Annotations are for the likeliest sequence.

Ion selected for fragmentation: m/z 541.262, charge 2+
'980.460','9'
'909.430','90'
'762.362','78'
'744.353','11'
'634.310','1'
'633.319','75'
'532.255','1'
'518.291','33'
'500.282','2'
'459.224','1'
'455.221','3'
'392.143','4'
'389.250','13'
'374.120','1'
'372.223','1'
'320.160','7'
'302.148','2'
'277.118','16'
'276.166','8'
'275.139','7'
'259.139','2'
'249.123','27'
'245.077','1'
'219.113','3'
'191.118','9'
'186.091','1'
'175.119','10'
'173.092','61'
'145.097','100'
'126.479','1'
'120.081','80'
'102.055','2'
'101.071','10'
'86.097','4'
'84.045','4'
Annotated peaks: 145.097 (a2) | 909.430 (y7) | 120.081 (F immonium) | 762.362 (y6) | 633.319 (y5) | 173.092 (b2) | 518.291 (y4) | 249.123 (int. FE-28) | 277.118 (int. FE) | 389.250 (y3) | 744.353 (y6-18) | 175.119 (y1) | 191.118 (int. AF-28) | 980.460 (y8) | 276.166 (y2) | 320.160 (b3) | 392.143 (int. FED) | 86.097 (L/I immonium) | 84.045 (E-18 immonium) | 219.113 (int. AF) | 455.221 (y7(2+)) | 500.282 (y4-18) | 259.139 (y2-17) | 102.055 (E immonium) | 302.148 (b3-18) | 245.077 (int. ED) | 532.255 (parent-18(2+)) | 372.223 (y3-17) | 374.120 (int. EDE)
Call: TAFEDELTR
Confidence: confident, 99%
Formula: C46H72N12O18
Backbone bonds with an ion: 8 of 8
Source protein: BTB domain-containing protein (SMACR_07310, A0A8S8ZHR1)
Residues: 726-734
Organism: Sordaria macrospora
Residues whose order the peaks leave open: none

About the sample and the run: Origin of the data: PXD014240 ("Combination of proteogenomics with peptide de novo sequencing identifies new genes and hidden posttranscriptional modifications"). The sample material stems from Sordaria macrospora. Experimental condition: strain: R19027 (wild type); genotype: wild type; genome: PRJNA391581; material: mycelium; time: 7 days; medium: BMM liquid medium; method: trypsin digestion, pH 8. enzyme=trypsin.